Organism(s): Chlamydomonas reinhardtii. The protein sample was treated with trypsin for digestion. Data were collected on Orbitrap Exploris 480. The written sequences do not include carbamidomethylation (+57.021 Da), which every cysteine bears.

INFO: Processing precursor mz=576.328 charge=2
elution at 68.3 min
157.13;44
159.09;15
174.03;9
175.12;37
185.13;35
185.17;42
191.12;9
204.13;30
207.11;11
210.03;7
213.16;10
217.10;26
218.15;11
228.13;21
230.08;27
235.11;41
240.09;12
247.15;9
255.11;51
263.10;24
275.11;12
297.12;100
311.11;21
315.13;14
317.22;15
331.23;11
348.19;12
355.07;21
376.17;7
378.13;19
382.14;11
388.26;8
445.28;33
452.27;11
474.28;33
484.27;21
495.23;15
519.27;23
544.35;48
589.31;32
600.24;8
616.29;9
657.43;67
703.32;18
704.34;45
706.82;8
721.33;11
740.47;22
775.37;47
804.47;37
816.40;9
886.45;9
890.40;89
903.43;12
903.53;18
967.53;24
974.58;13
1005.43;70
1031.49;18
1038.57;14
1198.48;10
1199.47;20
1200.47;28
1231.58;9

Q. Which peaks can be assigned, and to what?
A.
a(2): 157.13
b(2): 185.13
y(2): 204.13
int. VGA: 228.13
y(3): 317.22
b(3): 348.19
int. AYM[Oxidation]: 382.14
y(4): 388.26
y(5): 445.28
y(9)-CH4SO++: 452.27
y(9)++: 484.27
b(4): 495.23
y(6): 544.35
y(7): 657.43
y(8)-CH4SO: 740.47
y(8): 804.47
y(9)-CH4SO: 903.53
y(9): 967.53
y(10): 1038.57

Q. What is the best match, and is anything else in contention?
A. IAYM[Oxidation]IVGALGK
Reliability: high

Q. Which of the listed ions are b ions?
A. b2, b3 and b4.

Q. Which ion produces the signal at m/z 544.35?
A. m/z 544.35 corresponds to y(6), i.e. the last 6 residues (VGALGK), charge 1+.